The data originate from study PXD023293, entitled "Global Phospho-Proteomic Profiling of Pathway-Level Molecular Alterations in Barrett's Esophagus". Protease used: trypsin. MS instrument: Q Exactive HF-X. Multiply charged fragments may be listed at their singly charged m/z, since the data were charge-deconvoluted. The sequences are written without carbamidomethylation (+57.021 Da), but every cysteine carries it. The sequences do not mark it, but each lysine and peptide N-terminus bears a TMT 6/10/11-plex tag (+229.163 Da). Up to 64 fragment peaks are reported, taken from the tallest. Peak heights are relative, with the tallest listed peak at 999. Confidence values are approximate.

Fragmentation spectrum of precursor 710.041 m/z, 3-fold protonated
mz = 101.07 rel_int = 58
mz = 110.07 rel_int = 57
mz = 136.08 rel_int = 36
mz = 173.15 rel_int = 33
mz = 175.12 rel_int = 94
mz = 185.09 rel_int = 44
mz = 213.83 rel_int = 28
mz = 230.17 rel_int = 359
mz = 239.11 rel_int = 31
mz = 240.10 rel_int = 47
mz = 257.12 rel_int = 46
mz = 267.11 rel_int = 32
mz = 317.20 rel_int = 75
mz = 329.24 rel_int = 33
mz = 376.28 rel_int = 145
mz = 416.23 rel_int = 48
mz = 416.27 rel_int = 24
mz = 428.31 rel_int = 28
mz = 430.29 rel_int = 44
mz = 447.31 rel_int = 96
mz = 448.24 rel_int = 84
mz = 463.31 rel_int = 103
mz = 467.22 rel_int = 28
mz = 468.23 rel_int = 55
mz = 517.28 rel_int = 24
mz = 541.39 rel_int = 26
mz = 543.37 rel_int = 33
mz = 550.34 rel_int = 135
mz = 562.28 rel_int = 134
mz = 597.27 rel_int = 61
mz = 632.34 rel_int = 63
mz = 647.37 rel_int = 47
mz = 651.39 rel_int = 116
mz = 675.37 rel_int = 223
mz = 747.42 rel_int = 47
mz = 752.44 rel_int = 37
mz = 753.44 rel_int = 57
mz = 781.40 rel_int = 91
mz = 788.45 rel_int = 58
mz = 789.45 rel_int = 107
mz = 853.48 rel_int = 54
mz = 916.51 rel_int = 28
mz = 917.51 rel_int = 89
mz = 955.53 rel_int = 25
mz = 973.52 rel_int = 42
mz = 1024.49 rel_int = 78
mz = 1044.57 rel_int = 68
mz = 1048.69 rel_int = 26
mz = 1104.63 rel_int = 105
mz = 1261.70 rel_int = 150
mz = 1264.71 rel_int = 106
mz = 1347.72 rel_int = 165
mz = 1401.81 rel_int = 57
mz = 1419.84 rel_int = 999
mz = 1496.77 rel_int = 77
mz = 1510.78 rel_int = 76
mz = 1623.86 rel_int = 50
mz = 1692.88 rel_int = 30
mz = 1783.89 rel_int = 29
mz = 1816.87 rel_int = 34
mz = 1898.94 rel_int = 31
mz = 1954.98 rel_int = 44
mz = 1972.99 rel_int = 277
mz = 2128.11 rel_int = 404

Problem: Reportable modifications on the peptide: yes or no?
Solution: No reportable modification.

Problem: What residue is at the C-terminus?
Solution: That is arginine (R).

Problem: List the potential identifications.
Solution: SVTDKDAGDYLCVAR
Match confidence: confident

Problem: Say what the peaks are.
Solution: 175.12 y1 +R, 781.40 y6, 1024.49 y9 +AGD, 1496.77 y11 +KD, 317.20 b1 +S, 416.27 b2 +V, 632.34 b4 +TD, 1104.63 b6 +KD, 1347.72 b9 +AGD, 1510.78 b10 +Y, 1623.86 b11 +L, 1783.89 b12 +C, 468.23 y8-H2O++, 2128.11 precursor, 136.08 imm Y, 230.17 tag ion

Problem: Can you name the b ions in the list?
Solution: b1, b2, b4, b6, b9, b10, b11 and b12.

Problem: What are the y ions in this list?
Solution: y1, y6, y9 and y11.